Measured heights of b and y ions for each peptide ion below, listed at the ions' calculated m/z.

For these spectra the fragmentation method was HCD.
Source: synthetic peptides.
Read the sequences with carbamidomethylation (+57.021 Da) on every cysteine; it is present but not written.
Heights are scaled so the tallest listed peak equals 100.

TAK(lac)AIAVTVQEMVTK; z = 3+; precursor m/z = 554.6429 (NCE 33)
<pre>
    [735.371, 100%] "y6"
    [628.366, 58%] "b6"
    [444.245, 57%] "b4"
    [935.487, 49%] "y8"
    [834.439, 48%] "y7"
    [248.160, 46%] "y2"
    [607.312, 46%] "y5"
    [557.329, 42%] "b5"
    [373.208, 33%] "b3"
    [478.269, 30%] "y4"
    [347.229, 23%] "y3"
    [147.113, 18%] "y1"
    [727.435, 16%] "b7"
    [173.092, 10%] "b2"
    [1034.555, 6%] "y9"
    [304.160, 6%] "y5 2+"
    [828.483, 6%] "b8"
    [417.723, 5%] "y7 2+"
    [368.189, 5%] "y6 2+"
    [314.687, 5%] "b6 2+"
    [1105.592, 4%] "y10"
    [414.745, 4%] "b8 2+"
    [468.247, 4%] "y8 2+"
    [279.168, 2%] "b5 2+"
    [364.221, 2%] "b7 2+"
</pre>

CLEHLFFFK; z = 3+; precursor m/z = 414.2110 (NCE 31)
<pre>
    [588.318, 100%] "y4"
    [294.181, 90%] "y2"
    [147.113, 75%] "y1"
    [441.250, 72%] "y3"
    [419.734, 45%] "y6 2+"
    [701.402, 42%] "y5"
    [540.797, 39%] "y8 2+"
    [484.255, 31%] "y7 2+"
    [540.224, 27%] "b4"
    [800.376, 21%] "b6"
    [838.461, 16%] "y6"
    [653.308, 15%] "b5"
    [327.157, 13%] "b5 2+"
    [403.165, 10%] "b3"
    [400.692, 10%] "b6 2+"
    [270.615, 9%] "b4 2+"
    [294.663, 7%] "y4 2+"
    [274.122, 7%] "b2"
    [947.444, 7%] "b7"
    [967.504, 5%] "y7"
</pre>

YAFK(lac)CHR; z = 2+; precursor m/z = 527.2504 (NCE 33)
<pre>
    [235.108, 100%] "b2"
    [175.119, 74%] "y1"
    [312.178, 41%] "y2"
    [382.176, 6%] "b3"
    [472.209, 4%] "y3"
    [582.292, 2%] "b4"
</pre>

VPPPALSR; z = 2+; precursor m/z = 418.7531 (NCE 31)
<pre>
    [640.378, 100%] "y6"
    [369.219, 58%] "y7 2+"
    [320.692, 45%] "y6 2+"
    [175.119, 31%] "y1"
    [543.325, 27%] "y5"
    [197.128, 24%] "b2"
    [272.166, 15%] "y5 2+"
    [294.181, 6%] "b3"
    [391.234, 5%] "b4"
    [262.151, 4%] "y2"
    [375.235, 4%] "y3"
    [737.430, 4%] "y7"
    [446.272, 2%] "y4"
    [462.271, 1%] "b5"
</pre>

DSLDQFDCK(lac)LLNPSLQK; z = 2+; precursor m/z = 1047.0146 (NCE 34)
<pre>
    [572.340, 100%] "y5"
    [686.383, 43%] "y6"
    [147.113, 31%] "y1"
    [799.467, 23%] "y7"
    [1112.667, 22%] "y9"
    [275.171, 17%] "y2"
    [388.255, 17%] "y3"
    [912.551, 17%] "y8"
    [203.066, 15%] "b2"
    [431.177, 12%] "b4"
    [316.150, 12%] "b3"
    [475.287, 10%] "y4"
</pre>

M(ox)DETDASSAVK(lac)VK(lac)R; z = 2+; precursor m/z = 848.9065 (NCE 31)
<pre>
    [263.070, 100%] "b2"
    [1018.589, 100%] "y8"
    [931.557, 79%] "y7"
    [392.112, 76%] "b3"
    [1089.626, 66%] "y9"
    [674.420, 61%] "y4"
    [1204.653, 59%] "y10"
    [1305.701, 58%] "y11"
    [175.119, 53%] "y1"
    [474.303, 43%] "y3"
    [375.235, 41%] "y2"
    [844.525, 41%] "y6"
    [773.488, 35%] "y5"
    [608.187, 23%] "b5"
    [493.160, 17%] "b4"
    [1434.743, 14%] "y12"
    [679.224, 11%] "b6"
    [766.256, 6%] "b7"
    [924.325, 5%] "b9"
    [1549.770, 4%] "y13"
    [775.389, 3%] "y13 2+"
    [1023.394, 2%] "b10"
    [1322.578, 1%] "b12"
    [1223.510, 1%] "b11"
    [853.288, 1%] "b8"
</pre>